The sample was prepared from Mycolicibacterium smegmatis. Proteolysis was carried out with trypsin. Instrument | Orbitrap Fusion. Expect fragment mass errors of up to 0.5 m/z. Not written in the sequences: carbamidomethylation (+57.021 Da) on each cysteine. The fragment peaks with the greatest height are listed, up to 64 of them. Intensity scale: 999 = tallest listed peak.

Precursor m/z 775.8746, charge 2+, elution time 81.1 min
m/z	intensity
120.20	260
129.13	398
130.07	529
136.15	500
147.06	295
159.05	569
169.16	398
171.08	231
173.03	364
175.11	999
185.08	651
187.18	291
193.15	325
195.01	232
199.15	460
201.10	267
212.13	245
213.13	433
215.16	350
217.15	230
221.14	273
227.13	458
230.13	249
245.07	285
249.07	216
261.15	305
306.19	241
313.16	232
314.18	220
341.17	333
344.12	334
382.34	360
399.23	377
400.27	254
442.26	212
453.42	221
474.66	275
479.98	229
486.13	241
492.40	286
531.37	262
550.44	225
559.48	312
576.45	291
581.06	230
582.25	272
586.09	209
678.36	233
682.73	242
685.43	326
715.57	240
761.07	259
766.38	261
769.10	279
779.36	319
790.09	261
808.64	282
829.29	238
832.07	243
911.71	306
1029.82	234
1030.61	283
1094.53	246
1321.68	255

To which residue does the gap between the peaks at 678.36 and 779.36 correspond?
The two peaks differ by 101.00; this matches threonine (T), residue mass 101.05.

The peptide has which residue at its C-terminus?
Arginine, R.

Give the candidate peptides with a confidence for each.
1. TQQVEWTWSMVR, 0.99

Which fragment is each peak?
W immonium (159.05), y1 (175.11), b2-H2O (212.13), b2-NH3 (213.13), b2 (230.13), b3-NH3 (341.17), y4 (492.40), b5 (586.09), y5 (678.36), y6 (779.36), y8 (1094.53), y10 (1321.68)